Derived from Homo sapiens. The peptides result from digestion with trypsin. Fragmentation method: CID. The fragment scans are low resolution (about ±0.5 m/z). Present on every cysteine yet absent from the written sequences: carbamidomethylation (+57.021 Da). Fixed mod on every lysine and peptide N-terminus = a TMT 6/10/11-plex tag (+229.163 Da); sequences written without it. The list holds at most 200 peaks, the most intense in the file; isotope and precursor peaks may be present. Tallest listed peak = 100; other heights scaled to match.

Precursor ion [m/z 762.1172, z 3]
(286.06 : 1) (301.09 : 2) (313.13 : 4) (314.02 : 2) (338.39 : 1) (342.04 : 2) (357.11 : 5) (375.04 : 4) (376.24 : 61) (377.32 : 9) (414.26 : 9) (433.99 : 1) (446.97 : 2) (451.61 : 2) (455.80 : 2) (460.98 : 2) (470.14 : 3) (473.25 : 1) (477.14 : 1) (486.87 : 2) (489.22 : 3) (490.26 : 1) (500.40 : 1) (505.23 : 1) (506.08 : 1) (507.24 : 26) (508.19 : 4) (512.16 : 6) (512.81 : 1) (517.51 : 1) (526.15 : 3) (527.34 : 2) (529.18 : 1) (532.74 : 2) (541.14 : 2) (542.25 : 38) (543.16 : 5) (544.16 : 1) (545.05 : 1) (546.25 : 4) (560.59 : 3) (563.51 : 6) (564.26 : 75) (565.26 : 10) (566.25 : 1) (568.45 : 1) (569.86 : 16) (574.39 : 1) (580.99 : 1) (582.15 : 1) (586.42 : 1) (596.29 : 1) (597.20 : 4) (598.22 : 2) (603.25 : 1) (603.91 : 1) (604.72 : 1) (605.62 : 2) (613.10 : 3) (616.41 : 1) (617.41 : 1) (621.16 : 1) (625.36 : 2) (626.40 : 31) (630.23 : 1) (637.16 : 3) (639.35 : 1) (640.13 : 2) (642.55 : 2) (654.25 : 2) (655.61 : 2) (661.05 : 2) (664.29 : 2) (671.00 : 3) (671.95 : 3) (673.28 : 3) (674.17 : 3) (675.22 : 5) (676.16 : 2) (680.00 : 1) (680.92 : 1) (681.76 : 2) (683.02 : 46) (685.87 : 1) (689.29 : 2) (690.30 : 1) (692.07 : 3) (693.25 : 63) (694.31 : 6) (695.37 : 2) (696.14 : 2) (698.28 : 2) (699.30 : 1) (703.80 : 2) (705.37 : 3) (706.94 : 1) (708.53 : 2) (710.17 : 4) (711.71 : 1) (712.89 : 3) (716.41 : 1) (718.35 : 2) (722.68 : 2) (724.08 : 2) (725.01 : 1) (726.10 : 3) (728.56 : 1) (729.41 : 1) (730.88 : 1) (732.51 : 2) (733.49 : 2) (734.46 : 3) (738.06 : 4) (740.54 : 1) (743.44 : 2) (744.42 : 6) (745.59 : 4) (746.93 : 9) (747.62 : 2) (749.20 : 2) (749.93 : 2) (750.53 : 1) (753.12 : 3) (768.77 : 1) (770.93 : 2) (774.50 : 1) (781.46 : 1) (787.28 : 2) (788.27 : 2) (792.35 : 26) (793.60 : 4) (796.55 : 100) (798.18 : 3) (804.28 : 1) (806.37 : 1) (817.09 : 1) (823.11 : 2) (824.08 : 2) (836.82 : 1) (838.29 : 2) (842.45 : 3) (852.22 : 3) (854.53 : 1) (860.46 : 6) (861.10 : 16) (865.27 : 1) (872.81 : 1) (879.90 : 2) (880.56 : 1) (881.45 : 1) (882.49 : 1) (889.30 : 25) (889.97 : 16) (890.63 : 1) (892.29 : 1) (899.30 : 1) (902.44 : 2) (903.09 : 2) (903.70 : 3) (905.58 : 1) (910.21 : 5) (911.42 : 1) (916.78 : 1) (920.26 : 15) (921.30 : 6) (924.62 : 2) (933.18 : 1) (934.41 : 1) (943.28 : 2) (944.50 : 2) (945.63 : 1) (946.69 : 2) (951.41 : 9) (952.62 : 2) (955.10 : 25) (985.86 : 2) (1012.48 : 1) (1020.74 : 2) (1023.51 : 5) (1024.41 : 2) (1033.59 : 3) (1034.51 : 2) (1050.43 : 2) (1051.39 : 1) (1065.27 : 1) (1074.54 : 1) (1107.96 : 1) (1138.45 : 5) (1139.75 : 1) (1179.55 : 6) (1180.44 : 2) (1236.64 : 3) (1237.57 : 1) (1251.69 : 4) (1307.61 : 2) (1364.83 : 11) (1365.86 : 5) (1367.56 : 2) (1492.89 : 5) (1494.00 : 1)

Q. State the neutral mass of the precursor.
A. In daltons, 2283.330, from (m/z − 1.00728) × 3.

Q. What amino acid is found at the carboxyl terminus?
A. Lysine, i.e. K.

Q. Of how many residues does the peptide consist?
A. Residues: 17.

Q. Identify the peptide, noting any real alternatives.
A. ALQPGTLLDLLQVEGMK (near certain, 99%)

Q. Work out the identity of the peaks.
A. y1 (376.24); y1 M+1 (377.32); b2 (414.26); y2-H2O (489.22); y2 (507.24); y2 M+1 (508.19); b3 (542.25); b3 M+1 (543.16); y3-H2O (546.25); y3 (564.26); y3 M+1 (565.26); b9++ (569.86); b10++ (626.40); b11++ (683.02); y4 (693.25); y4 M+1 (694.31); y11++ (744.42); b12++ (746.93); y5 (792.35); b13++ (796.55); b14++ (861.10); b15++ (889.30); y6 (920.26); y6 M+1 (921.30); b16++ (955.10); b8 (1023.51); b8 M+1 (1024.41); y7 (1033.59); y7 M+1 (1034.51); b10 (1251.69); b11 (1364.83); b11 M+1 (1365.86); b12 (1492.89); b12 M+1 (1494.00)

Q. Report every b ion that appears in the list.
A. b2, b3, b8, b9, b10, b11, b12, b13, b14, b15 and b16.

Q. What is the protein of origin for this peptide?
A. Vacuolar protein sorting-associated protein 37C (VPS37C, A5D8V6), residues 94 to 110.

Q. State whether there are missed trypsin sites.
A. Missed sites: 0.

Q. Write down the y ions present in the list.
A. y1, y2, y3, y4, y5, y6, y7 and y11.